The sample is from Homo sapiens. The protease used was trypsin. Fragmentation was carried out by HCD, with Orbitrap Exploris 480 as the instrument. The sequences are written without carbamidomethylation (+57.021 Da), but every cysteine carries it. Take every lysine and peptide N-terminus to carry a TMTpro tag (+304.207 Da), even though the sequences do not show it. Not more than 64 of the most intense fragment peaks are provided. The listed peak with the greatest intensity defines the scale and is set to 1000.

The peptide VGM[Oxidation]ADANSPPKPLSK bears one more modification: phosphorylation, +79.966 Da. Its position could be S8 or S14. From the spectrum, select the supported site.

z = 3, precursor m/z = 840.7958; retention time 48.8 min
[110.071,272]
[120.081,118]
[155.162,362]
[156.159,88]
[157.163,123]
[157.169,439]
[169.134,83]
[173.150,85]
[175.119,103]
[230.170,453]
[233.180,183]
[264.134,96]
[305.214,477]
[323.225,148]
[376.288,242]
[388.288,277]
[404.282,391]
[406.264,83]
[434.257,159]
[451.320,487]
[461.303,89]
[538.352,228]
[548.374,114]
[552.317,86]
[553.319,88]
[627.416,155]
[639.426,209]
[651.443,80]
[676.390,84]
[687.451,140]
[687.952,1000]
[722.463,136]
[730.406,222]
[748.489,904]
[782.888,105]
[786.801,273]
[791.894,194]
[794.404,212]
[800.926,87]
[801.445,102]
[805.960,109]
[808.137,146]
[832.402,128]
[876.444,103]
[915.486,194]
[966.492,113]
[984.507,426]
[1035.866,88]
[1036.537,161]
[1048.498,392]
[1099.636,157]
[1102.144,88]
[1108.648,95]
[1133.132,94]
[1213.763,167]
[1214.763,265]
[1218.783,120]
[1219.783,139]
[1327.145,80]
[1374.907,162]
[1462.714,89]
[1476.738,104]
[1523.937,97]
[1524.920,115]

S8 accounts for y2 at 538.352, y7 2+ at 687.952 and y4 at 748.489, which S14 cannot do. The modified residue is S8: VGM[Oxidation]ADANS[Phospho]PPKPLSK.

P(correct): 0.99
Labelled peaks: 687.952 (y7 2+); 748.489 (y4); 451.320 (y1); 305.214 (whole tag); 1048.498 (b8-H3PO4); 404.282 (b1); 376.288 (a1); 538.352 (y2); 730.406 (b5-CH4SO); 794.404 (b5); 639.426 (y6 2+); 915.486 (b7-CH4SO); 1374.907 (y7); 627.416 (internal PPK); 808.137 (parent-H3PO4 3+); 722.463 (y8-H3PO4 2+); 801.445 (b6-CH4SO); 461.303 (b2)